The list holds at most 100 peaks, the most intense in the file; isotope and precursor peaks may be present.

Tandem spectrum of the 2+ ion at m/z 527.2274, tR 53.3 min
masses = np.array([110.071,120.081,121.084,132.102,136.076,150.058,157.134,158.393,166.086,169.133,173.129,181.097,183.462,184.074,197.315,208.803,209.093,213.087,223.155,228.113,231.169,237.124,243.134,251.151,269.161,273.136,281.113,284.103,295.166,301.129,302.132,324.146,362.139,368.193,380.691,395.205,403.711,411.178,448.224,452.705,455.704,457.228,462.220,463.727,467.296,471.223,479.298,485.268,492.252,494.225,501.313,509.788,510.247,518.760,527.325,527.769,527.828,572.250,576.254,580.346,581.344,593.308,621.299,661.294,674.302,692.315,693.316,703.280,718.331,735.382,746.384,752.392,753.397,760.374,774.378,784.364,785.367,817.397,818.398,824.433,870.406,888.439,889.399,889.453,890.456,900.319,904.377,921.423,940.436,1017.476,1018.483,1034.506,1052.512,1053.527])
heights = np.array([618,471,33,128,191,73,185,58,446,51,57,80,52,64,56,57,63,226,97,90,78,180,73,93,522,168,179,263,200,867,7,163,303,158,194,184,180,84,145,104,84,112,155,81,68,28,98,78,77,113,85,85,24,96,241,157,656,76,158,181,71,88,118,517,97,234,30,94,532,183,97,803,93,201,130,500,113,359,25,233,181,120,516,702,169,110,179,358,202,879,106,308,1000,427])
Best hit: WHSPPSPDM
Match confidence: high, 85%
Not ruled out: none of these - very low, 15%
Molecular formula: C47H64N12O14S; Calculated monoisotopic mass: 1052.4386 Da; Error: +1.6 ppm; Explained intensity: 9%; Backbone bonds with an ion: 4 of 8; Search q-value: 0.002; Species: Homo sapiens; Order not shown by the fragments: W1-H2, P4-S6, P7-D8
Ion assignments: Imm-H at 110.071 | y3 at 362.139 | b6 at 692.315 | b2 at 324.146 | b8++ at 452.705 | b6-H2O at 674.302 | b3 at 411.178 | y1 at 150.058 | b6 M+1 at 693.316
Probably co-isolated: YHGDTPLHI [z=2] - y1 at 132.102 | y2 at 269.161 | b2 at 301.129 | y4 at 479.298 | y5 at 580.346 | y7 at 752.392 | b7 at 784.364 | y8 at 889.453 | b8 at 921.423

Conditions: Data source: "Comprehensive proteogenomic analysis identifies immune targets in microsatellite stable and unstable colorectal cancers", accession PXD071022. The sample originates from Homo sapiens. The sample: material: primary tumor tissue (colon); clinical group: colorectal adenocarcinoma; extract: HLA class I peptides (W6/32 immunoprecipitation). Prep note: protease digestion skipped. For these measurements the instrument was Orbitrap Ascend.